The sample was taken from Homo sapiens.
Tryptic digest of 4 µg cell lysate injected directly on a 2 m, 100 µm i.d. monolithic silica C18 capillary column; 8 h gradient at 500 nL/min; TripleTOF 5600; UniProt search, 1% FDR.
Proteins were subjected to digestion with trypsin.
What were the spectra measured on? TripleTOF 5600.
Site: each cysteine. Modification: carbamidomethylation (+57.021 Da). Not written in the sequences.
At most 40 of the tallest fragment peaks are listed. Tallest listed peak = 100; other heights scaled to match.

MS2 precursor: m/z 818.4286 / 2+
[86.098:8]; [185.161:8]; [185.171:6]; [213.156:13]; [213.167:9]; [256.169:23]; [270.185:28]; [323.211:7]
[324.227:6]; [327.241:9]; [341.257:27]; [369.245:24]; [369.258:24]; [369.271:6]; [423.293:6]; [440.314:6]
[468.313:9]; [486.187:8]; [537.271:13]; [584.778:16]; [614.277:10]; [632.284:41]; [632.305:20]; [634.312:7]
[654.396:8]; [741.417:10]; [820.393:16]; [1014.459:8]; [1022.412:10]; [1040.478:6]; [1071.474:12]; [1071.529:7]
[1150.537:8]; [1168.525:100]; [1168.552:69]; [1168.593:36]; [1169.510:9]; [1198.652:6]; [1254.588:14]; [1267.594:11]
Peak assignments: 632.284 y(6); 1014.459 y(10); 1071.474 y(11) +G; 1168.552 y(12) +P; 584.778 y(12)²⁺; 1267.594 y(13) +V; 634.312 y(13)²⁺; 213.156 b(2) +LV; 270.185 b(3) +G; 369.245 b(4) +V; 468.313 b(5) +V; 614.277 y(6)-H2O; 1150.537 y(12)-H2O; 185.161 a(2); 86.098 imm(L/I)
Best match: LVGVVPGPVGEPADSDK
Assignment confidence: fairly high, 90%
Runners-up: -
Backbone bonds with an ion: 7 of 16; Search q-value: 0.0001; Protein's organism: Homo sapiens; Order not fixed by the main ion series: L1-V2, P8-E11, P12-K17